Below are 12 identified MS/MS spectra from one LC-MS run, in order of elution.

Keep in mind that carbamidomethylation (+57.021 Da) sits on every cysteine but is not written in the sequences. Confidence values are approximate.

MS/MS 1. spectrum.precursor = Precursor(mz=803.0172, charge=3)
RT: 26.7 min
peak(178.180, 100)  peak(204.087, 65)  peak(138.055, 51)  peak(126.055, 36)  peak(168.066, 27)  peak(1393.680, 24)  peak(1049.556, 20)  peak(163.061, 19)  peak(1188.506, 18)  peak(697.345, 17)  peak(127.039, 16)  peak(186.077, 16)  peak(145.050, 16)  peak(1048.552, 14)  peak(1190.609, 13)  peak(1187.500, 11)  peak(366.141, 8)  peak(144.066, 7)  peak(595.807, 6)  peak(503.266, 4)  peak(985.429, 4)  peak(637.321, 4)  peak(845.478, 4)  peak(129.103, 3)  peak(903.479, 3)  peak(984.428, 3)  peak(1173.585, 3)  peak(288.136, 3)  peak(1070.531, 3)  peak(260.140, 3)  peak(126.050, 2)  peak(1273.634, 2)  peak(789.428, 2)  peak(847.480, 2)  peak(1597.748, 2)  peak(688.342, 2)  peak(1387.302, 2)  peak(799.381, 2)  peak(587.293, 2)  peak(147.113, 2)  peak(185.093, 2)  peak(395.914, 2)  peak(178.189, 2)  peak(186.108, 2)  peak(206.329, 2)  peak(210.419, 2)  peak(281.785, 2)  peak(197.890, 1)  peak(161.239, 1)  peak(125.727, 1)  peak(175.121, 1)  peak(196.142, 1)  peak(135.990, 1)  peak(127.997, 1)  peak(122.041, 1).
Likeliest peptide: TWN[Glycan:HexNAc2Hex5]GTKPVCK
Estimated probability: 90%
Error: +6.4 ppm
Cleavages seen: 4 of 9
Fragment matches:
204.087  HexNAc
138.055  HexNAc fragment
168.066  HexNAc-2H2O
1393.680  Y1
697.345  Y1^2+
186.077  HexNAc-H2O
1190.609  Y0
366.141  HexHexNAc
144.066  HexNAc fragment
595.807  Y0^2+
503.266  y4
129.103  y1-H2O
903.479  y8
288.136  b2
260.140  a2
789.428  y7
688.342  b6
147.113  y1

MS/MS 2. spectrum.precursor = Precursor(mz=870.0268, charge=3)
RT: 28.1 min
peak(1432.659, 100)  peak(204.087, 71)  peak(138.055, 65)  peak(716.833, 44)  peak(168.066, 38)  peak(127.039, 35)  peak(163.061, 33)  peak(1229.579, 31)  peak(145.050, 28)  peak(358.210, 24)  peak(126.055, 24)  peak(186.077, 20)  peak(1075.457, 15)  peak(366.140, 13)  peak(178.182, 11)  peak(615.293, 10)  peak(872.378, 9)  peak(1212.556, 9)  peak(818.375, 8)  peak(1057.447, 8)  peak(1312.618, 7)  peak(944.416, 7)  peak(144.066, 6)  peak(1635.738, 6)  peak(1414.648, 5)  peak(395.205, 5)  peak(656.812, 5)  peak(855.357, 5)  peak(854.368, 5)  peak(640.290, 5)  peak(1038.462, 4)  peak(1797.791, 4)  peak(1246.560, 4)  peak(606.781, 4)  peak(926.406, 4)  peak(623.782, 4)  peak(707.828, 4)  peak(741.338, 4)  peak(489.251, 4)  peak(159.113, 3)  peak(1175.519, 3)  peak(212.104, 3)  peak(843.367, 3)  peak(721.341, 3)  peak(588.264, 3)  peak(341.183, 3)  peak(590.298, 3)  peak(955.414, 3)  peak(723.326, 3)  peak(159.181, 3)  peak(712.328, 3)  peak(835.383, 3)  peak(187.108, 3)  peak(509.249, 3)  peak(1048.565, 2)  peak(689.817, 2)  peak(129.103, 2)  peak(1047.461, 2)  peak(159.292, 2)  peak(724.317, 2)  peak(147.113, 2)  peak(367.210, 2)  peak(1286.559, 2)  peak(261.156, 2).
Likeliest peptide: SVAHN[Glycan:HexNAc2Hex6]MTMPNK
Estimated probability: 90%
Error: +5.2 ppm
Cleavages seen: 8 of 10
Fragment matches:
1432.659  Y1
204.087  HexNAc
138.055  HexNAc fragment
716.833  Y1^2+
168.066  HexNAc-2H2O
1229.579  Y0
358.210  y3
186.077  HexNAc-H2O
366.140  HexHexNAc
615.293  Y0^2+
872.378  b8
818.375  Y2^2+
144.066  HexNAc fragment
1635.738  Y2
395.205  b4
855.357  b8-NH3
854.368  b8-H2O
640.290  b6
1797.791  Y3
741.338  b7
489.251  y4
159.113  a2
212.104  int. PN
721.341  y6
341.183  y3-NH3
590.298  y5
955.414  y8-NH3
723.326  b7-H2O
835.383  y7
187.108  b2
509.249  b5
129.103  y1-H2O
724.317  b7-NH3
147.113  y1
367.210  a4
261.156  y2

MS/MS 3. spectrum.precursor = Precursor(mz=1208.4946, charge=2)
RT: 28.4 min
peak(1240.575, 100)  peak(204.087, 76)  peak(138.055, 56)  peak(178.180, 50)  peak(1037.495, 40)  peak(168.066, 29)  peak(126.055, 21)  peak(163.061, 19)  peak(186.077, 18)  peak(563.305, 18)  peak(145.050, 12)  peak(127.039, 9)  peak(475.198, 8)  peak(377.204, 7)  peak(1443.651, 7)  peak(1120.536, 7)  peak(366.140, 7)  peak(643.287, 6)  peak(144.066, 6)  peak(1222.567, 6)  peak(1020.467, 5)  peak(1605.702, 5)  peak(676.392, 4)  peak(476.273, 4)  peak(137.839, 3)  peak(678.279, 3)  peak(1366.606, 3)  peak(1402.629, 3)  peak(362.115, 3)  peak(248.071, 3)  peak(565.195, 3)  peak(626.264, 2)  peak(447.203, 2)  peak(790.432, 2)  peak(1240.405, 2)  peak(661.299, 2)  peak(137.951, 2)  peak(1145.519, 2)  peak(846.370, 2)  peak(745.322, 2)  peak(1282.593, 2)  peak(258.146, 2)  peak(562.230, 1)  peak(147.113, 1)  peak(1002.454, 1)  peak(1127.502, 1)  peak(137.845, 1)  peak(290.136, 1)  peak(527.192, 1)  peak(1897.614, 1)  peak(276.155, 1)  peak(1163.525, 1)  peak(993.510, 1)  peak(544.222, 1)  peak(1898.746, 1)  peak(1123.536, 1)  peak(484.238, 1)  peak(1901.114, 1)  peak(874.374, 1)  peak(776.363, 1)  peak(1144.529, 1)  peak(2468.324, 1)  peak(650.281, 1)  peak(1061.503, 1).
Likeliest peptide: SCN[Glycan:HexNAc2Hex6]ISVTEK
Estimated probability: 90%
Error: +5.4 ppm
Cleavages seen: 7 of 8
Fragment matches:
1240.575  Y1
204.087  HexNAc
138.055  HexNAc fragment
1037.495  Y0
168.066  HexNAc-2H2O
186.077  HexNAc-H2O
563.305  y5
475.198  b4
377.204  y3
1443.651  Y2
366.140  HexHexNAc
643.287  b6-H2O
144.066  HexNAc fragment
1605.702  Y3
676.392  y6
476.273  y4
362.115  b3
248.071  b2
447.203  a4
790.432  y7
661.299  b6
745.322  b7-NH3
258.146  y2-H2O
562.230  b5
147.113  y1
276.155  y2
544.222  b5-H2O

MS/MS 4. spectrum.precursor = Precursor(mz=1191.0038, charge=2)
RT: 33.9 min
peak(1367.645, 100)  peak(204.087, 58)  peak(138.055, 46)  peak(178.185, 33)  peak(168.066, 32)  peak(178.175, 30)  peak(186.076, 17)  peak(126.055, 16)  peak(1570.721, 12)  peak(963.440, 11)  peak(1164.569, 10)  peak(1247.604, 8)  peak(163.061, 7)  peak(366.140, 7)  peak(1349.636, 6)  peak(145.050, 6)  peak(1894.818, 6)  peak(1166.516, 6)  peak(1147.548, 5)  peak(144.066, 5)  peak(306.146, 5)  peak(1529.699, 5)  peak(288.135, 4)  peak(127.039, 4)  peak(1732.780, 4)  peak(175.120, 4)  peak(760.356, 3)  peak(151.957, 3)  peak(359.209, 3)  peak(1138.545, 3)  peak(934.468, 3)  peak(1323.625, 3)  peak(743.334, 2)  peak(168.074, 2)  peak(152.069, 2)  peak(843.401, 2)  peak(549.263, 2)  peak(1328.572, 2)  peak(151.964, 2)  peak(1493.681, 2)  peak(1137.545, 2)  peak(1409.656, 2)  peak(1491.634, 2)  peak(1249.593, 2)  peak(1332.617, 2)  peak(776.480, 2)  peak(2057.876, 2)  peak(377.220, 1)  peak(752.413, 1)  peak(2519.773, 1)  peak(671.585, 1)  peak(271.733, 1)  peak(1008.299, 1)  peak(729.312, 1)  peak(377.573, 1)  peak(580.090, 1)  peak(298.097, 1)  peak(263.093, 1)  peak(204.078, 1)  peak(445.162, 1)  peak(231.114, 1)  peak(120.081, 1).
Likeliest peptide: FGTVPN[Glycan:HexNAc2Hex5]GSTER
Estimated probability: 90%
Error: +5.5 ppm
Cleavages seen: 4 of 10
Fragment matches:
1367.645  Y1
204.087  HexNAc
138.055  HexNAc fragment
168.066  HexNAc-2H2O
186.076  HexNAc-H2O
1570.721  Y2
1164.569  Y0
366.140  HexHexNAc
1894.818  Y4
144.066  HexNAc fragment
306.146  b3
288.135  b3-H2O
1732.780  Y3
175.120  y1
760.356  b8
743.334  b8-NH3
843.401  b9-H2O
549.263  y5
120.081  imm. F

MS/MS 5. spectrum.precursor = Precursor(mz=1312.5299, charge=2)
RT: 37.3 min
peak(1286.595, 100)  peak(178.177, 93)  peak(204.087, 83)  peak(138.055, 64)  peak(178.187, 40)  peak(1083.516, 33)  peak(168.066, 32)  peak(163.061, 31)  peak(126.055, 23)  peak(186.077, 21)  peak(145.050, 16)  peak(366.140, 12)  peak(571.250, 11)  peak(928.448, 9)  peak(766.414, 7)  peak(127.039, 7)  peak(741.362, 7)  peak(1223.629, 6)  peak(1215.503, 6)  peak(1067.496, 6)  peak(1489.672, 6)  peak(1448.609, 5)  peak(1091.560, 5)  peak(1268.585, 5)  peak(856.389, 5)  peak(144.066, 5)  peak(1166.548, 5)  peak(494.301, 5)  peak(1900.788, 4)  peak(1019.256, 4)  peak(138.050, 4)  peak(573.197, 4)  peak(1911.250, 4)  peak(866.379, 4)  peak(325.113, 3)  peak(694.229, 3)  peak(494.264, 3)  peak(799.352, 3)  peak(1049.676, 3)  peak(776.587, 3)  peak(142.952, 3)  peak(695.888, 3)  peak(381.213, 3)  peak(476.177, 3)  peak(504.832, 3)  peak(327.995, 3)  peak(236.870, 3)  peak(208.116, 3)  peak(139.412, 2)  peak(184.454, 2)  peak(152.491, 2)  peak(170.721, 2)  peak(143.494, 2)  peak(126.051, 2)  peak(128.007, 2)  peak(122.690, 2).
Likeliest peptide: LN[Glycan:HexNAc2Hex7]DSCIYAK
Estimated probability: 90%
Error: +3.8 ppm
Cleavages seen: 5 of 8
Fragment matches:
1286.595  Y1
204.087  HexNAc
138.055  HexNAc fragment
1083.516  Y0
168.066  HexNAc-2H2O
186.077  HexNAc-H2O
366.140  HexHexNAc
741.362  y6
1489.672  Y2
856.389  y7
144.066  HexNAc fragment
494.301  y4
573.197  b5-NH3
866.379  b7
381.213  y3

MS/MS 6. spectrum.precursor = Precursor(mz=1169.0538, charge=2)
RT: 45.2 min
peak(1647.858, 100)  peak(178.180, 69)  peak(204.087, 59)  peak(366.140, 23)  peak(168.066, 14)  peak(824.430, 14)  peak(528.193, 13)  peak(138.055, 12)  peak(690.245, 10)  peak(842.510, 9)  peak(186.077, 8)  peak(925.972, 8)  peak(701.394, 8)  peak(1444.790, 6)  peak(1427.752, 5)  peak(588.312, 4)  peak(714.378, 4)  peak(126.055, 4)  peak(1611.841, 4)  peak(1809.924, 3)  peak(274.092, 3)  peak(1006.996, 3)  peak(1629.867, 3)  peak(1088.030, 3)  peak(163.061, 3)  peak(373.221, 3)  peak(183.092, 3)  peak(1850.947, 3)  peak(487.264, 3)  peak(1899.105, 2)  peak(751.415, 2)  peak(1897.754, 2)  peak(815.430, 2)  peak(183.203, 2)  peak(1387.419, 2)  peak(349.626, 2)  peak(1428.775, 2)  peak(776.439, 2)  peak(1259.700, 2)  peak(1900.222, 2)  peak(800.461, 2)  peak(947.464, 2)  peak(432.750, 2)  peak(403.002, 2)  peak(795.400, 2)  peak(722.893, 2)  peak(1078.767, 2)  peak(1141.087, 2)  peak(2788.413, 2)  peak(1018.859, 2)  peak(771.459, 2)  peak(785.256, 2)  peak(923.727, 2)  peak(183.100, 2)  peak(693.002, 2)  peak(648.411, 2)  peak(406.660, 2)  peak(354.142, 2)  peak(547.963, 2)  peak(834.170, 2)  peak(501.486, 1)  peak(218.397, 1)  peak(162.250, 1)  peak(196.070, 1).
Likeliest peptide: AN[Glycan:HexNAc2Hex3]STGTLVITNPTR
Estimated probability: 90%
Error: +3.3 ppm
Cleavages seen: 6 of 13
Fragment matches:
1647.858  Y1
204.087  HexNAc
366.140  HexHexNAc
168.066  HexNAc-2H2O
824.430  Y1^2+
528.193  Hex2HexNAc
138.055  HexNAc fragment
186.077  HexNAc-H2O
925.972  Y2^2+
701.394  y6
1444.790  Y0
588.312  y5
1006.996  Y3^2+
1088.030  Y4^2+
373.221  y3
1850.947  Y2
487.264  y4
1259.700  y12
800.461  y7
722.893  Y0^2+

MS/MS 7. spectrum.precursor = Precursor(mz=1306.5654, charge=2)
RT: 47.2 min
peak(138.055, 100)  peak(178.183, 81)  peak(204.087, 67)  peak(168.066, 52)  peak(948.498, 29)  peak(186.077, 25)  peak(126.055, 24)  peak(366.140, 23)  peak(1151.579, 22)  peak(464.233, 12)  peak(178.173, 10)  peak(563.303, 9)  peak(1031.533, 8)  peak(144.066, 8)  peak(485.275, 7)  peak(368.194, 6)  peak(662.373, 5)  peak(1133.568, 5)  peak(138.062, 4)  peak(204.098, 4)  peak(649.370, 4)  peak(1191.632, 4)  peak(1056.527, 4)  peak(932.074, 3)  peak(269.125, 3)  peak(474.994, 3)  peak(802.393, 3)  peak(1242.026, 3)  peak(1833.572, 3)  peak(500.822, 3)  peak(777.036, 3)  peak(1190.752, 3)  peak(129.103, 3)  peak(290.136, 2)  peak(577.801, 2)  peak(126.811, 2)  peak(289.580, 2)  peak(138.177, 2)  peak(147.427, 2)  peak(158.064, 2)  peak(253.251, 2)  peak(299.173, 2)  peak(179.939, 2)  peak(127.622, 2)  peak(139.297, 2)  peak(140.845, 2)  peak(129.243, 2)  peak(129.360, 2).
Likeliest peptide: N[Glycan:HexNAc5Hex4]ATVVWMK
Estimated probability: 90%
Error: +7.0 ppm
Cleavages seen: 4 of 7
Fragment matches:
138.055  HexNAc fragment
204.087  HexNAc
168.066  HexNAc-2H2O
948.498  Y0
186.077  HexNAc-H2O
366.140  HexHexNAc
1151.579  Y1
464.233  y3
563.303  y4
144.066  HexNAc fragment
485.275  b5
368.194  b4-H2O
662.373  y5
269.125  b3-H2O
802.393  b7
129.103  y1-H2O

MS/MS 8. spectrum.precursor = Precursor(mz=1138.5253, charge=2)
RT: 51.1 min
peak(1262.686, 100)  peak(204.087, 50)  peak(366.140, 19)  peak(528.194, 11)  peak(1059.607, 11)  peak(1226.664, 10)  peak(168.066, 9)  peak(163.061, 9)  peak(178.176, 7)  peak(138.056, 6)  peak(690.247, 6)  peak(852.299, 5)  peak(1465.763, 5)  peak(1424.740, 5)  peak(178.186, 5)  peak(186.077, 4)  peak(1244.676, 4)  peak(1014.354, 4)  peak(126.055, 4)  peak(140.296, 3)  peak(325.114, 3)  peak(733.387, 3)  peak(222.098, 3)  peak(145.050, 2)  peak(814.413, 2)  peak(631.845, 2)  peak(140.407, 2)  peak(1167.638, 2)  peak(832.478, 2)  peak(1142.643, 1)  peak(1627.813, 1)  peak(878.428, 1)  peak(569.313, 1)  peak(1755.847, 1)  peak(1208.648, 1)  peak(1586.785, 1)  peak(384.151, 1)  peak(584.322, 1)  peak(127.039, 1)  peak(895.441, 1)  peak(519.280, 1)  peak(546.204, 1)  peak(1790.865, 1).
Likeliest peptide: NLTIVDSGLK, glycosylated (about 1216 Da of glycan, composition uncertain)
Estimated probability: 90%
Fragment matches:
1262.686  Y1
204.087  HexNAc
366.140  HexHexNAc
528.194  Hex2HexNAc
1059.607  Y0
168.066  HexNAc-2H2O
138.056  HexNAc fragment
1465.763  Y2
186.077  HexNAc-H2O
733.387  Y2^2+
814.413  Y3^2+
631.845  Y1^2+
832.478  y8
1627.813  Y3
895.441  Y4^2+
519.280  y5

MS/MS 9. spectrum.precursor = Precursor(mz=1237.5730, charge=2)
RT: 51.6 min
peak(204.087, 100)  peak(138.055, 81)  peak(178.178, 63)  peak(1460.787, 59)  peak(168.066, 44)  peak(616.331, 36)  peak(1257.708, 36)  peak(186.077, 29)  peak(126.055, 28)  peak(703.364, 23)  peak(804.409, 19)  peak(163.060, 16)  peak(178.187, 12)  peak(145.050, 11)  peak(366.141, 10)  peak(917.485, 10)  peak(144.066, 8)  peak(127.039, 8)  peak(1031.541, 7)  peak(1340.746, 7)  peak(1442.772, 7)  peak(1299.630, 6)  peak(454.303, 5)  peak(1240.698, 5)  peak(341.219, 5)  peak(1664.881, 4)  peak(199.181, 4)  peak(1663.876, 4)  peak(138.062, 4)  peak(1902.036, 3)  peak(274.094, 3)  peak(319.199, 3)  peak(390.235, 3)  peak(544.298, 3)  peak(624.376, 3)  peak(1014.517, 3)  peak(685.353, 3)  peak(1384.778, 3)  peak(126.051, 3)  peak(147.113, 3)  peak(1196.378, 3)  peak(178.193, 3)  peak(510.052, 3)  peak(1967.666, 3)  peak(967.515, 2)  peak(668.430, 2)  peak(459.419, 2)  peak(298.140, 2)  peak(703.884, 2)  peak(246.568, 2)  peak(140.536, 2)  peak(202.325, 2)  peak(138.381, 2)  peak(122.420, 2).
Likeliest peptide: LLN[Glycan:HexNAc2Hex5]LTSPEATAK
Estimated probability: 90%
Error: +4.4 ppm
Cleavages seen: 8 of 11
Fragment matches:
204.087  HexNAc
138.055  HexNAc fragment
1460.787  Y1
168.066  HexNAc-2H2O
616.331  y6
1257.708  Y0
186.077  HexNAc-H2O
703.364  y7
804.409  y8
366.141  HexHexNAc
917.485  y9
144.066  HexNAc fragment
1031.541  y10
454.303  b4
341.219  b3
1664.881  Y2 isotope
199.181  a2
1663.876  Y2
319.199  y3
390.235  y4
624.376  b6-H2O
1014.517  y10-NH3
685.353  y7-H2O
147.113  y1
298.140  int. PEA

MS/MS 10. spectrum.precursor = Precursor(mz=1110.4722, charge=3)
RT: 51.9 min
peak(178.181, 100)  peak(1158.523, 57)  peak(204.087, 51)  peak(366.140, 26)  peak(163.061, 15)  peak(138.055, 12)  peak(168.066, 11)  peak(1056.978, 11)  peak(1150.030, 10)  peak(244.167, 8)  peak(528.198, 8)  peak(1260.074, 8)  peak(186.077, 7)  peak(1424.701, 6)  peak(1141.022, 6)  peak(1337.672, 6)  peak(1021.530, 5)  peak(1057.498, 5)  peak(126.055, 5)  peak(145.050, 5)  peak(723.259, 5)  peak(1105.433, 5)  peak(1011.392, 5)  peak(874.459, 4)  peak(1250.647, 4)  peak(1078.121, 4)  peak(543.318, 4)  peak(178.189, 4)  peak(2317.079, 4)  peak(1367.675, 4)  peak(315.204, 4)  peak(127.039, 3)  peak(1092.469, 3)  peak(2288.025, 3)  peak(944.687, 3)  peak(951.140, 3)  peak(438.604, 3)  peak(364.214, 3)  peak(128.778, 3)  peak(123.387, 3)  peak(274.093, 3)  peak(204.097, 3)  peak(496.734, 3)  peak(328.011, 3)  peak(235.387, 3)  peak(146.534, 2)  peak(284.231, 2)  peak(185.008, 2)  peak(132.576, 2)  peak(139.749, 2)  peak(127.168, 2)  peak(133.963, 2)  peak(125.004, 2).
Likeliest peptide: GTN[Glycan:HexNAc2Hex5]ESEASSTQFTTEIDAPK
Estimated probability: 90%
Error: +6.7 ppm
Cleavages seen: 8 of 19
Fragment matches:
1158.523  Y1^2+
204.087  HexNAc
366.140  HexHexNAc
138.055  HexNAc fragment
168.066  HexNAc-2H2O
1056.978  Y0^2+
244.167  y2
528.198  Hex2HexNAc
1260.074  Y2^2+
186.077  HexNAc-H2O
1424.701  y13
1337.672  y12
1021.530  y9
874.459  y8
1250.647  y11
543.318  y5
315.204  y3

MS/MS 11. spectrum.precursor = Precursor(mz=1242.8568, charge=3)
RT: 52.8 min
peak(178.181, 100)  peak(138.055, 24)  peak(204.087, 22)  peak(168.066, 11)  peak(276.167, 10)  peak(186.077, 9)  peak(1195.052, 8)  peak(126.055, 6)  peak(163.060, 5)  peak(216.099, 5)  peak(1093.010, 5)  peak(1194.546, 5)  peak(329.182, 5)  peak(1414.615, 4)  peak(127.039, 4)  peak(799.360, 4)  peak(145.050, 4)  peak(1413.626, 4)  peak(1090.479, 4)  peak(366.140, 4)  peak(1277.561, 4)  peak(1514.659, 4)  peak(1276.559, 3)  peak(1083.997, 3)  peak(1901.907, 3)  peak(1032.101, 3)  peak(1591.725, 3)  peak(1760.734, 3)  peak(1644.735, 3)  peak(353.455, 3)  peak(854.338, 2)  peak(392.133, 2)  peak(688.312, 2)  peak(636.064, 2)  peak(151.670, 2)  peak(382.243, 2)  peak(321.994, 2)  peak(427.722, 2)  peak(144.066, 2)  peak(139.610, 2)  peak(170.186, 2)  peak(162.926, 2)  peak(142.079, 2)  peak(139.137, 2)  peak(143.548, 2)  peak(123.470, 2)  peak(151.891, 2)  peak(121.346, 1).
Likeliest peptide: SQLVNETHWQYYGTSDTR plus an N-glycan near 1541 Da; its composition is open, taking the precursor as the M+1 isotope peak
Estimated probability: 90%
Fragment matches:
138.055  HexNAc fragment
204.087  HexNAc
168.066  HexNAc-2H2O
276.167  y2
186.077  HexNAc-H2O
1195.052  Y1^2+ isotope
216.099  b2
1093.010  Y0^2+
1194.546  Y1^2+
329.182  b3
799.360  y7
1413.626  y11
1090.479  y9
366.140  HexHexNAc
1277.561  y10 isotope
1514.659  y12
1276.559  y10
144.066  HexNAc fragment

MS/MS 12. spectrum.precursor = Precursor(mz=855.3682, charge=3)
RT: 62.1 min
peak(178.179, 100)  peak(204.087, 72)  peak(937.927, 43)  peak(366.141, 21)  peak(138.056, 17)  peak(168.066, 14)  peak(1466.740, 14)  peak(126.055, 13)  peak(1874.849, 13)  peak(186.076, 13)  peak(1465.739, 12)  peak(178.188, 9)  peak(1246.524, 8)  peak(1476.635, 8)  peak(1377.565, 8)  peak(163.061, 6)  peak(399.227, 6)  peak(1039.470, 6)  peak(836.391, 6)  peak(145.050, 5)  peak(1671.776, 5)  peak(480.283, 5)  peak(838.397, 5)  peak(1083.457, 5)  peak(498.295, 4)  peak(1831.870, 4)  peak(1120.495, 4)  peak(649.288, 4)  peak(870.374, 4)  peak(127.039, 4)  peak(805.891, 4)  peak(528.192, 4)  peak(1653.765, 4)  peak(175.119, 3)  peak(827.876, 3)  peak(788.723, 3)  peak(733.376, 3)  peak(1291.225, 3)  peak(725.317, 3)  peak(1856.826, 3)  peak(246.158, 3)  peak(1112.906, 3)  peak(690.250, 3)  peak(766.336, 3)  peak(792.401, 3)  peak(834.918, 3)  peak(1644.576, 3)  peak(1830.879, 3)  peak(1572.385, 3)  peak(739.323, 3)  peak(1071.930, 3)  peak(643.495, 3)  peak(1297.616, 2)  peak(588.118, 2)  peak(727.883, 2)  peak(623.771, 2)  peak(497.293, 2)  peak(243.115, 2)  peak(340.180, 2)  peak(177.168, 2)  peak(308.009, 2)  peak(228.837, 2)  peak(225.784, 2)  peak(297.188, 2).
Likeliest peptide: ELGVVMYN[Glycan:HexNAc2Hex3]CSCLAR
Estimated probability: 90%
Error: +3.0 ppm
Cleavages seen: 6 of 13
Fragment matches:
204.087  HexNAc
937.927  Y1^2+
366.141  HexHexNAc
138.056  HexNAc fragment
168.066  HexNAc-2H2O
1874.849  Y1
186.076  HexNAc-H2O
399.227  b4
1039.470  Y2^2+
836.391  Y0^2+
1671.776  Y0
480.283  b5-H2O
498.295  b5
1120.495  Y3^2+
528.192  Hex2HexNAc
175.119  y1
246.158  y2
766.336  y6
792.401  b7

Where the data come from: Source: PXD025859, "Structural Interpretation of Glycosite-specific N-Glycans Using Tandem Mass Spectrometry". Sample details: organism: Mus musculus; material: brain; treatment: fucosidase. The proteins had been digested by trypsin. Mass spectrometer Orbitrap Fusion Lumos, fragmentation HCD.